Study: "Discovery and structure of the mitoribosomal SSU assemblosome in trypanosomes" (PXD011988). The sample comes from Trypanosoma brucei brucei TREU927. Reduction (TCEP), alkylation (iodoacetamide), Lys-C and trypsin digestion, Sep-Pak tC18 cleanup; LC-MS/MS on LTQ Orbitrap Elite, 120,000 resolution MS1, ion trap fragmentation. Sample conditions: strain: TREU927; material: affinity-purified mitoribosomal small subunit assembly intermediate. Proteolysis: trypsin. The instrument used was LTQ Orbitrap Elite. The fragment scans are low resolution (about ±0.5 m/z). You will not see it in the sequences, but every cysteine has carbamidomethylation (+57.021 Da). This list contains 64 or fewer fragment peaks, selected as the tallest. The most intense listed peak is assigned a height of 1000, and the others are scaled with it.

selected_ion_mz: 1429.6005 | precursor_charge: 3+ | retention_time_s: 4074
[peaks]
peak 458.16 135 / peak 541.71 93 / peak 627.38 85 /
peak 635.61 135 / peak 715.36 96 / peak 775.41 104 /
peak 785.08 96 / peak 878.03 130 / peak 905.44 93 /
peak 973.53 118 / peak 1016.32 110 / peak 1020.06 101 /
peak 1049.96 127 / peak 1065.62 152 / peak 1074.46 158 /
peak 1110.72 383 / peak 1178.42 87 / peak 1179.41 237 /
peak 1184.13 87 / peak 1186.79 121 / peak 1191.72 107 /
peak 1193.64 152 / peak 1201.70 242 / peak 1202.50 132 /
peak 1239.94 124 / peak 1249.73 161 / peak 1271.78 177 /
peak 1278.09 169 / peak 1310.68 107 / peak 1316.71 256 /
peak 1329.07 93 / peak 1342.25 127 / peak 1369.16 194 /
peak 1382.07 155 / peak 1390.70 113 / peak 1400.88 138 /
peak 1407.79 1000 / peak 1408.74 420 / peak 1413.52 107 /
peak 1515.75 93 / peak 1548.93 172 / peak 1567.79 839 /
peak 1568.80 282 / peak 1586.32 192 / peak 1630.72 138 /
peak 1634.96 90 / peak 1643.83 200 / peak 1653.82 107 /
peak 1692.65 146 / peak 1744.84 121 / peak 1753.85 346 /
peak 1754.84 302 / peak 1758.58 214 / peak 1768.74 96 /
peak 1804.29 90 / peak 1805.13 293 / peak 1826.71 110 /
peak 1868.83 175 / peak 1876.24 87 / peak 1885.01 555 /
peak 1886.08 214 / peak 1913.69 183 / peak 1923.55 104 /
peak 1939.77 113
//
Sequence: VQVDSQDNDNREDDN(+0.98)GSDEIGVMWCPAEECWVQNFK, probability 55%; alternatively none of these, probability 45%
Marked peaks: 635.61 = y(5); 1110.72 = y(8); 1239.94 = y(9); 1271.78 = b(11) or y(21)++; 1310.68 = y(10); 1329.07 = y(22)++; 1400.88 = b(12); 1407.79 = y(11); 1408.74 = y(11) isotope; 1515.75 = b(13); 1567.79 = y(12); 1568.80 = y(12) isotope; 1630.72 = b(14); 1634.96 = y(27)-H2O++; 1643.83 = y(27)++; 1653.82 = b(29)++; 1753.85 = y(13); 1754.84 = y(13) isotope; 1758.58 = y(29)++; 1826.71 = b(31)++; 1876.24 = b(32)++; 1885.01 = y(14); 1886.08 = y(14) isotope; 1923.55 = y(32)++